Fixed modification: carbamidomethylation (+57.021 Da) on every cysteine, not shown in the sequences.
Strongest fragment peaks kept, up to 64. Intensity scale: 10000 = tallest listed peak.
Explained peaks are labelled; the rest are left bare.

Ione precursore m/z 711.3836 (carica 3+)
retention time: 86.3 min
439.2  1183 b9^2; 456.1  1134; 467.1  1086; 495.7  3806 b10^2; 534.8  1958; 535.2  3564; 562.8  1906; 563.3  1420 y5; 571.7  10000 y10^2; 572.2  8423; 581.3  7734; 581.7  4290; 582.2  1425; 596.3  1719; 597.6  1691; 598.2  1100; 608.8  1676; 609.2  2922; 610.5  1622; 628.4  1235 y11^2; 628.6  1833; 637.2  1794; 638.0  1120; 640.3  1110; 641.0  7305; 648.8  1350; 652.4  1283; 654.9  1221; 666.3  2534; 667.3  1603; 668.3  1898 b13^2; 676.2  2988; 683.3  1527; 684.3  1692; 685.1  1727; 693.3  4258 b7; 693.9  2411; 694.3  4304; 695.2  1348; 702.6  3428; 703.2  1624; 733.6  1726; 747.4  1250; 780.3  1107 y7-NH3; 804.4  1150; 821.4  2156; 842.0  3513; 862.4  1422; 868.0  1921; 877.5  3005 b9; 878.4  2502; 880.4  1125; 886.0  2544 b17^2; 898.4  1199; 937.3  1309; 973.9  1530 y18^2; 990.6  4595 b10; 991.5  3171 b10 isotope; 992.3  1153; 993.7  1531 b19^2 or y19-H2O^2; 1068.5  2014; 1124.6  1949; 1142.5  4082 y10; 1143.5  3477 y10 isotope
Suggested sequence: KGPAPQNLAIPTFSFLSDTK (confidence 75%) / KGPAPQNLAIPTFSFISDTK (confidence 15%)
These differ only by I and L, which have the same mass.

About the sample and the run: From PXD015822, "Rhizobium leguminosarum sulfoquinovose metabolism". The analysed material came from Rhizobium cf. leguminosarum. Peptides were generated by digestion with trypsin. MS2 spectra: CID, acquired on LTQ Orbitrap Elite. Fragment tolerance: 0.5 m/z.